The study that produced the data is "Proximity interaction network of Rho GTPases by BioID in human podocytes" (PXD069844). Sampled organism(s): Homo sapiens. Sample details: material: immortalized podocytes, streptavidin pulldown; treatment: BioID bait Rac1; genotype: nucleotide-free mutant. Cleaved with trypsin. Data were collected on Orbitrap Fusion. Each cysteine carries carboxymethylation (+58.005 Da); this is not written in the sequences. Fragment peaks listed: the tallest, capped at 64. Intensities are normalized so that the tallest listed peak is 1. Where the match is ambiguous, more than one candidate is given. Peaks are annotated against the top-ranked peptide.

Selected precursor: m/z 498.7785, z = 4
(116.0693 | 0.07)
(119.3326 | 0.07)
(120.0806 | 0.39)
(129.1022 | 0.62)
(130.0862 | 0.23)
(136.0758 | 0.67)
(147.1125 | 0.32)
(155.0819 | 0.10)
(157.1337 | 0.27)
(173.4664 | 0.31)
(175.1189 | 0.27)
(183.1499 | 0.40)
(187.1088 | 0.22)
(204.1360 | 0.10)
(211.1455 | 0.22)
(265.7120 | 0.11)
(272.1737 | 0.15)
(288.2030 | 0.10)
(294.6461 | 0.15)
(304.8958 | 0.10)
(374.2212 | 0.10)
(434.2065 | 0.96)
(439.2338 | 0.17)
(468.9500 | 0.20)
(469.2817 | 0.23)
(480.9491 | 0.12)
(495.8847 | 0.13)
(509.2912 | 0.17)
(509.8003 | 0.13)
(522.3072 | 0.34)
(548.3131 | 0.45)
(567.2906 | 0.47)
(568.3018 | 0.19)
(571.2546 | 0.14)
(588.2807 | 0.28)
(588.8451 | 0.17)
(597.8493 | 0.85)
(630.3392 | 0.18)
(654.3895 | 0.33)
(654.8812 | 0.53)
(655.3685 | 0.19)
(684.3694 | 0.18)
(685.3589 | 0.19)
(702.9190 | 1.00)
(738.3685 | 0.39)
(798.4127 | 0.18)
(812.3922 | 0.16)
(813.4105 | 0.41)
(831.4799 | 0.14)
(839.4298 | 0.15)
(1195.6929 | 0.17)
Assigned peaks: 129.1022 = y1-H2O; 130.0862 = y1-NH3; 136.0758 = imm(Y); 147.1125 = y1; 155.0819 = internal PG; 183.1499 = internal PI-CO; 211.1455 = internal PI; 434.2065 = b4; 468.9500 = y12+++; 469.2817 = y7++; 548.3131 = y9++; 571.2546 = b6-NH3; 588.2807 = b6; 588.8451 = y10-H2O++; 597.8493 = y10++; 654.3895 = y11++; 702.9190 = y12++; 798.4127 = b8
Sequence: YGVNPGPIVGTTRKLYEK
Probability correct: 0.90
Other contenders: none found
Modifications: none; Formula: C91H146N24O26; Calculated mass: 1991.0840 Da; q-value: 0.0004; From protein: Lamina-associated polypeptide 2, isoform alpha (TMPO, P42166); Location: 127-144; Measured neutral mass: 1991.085 Da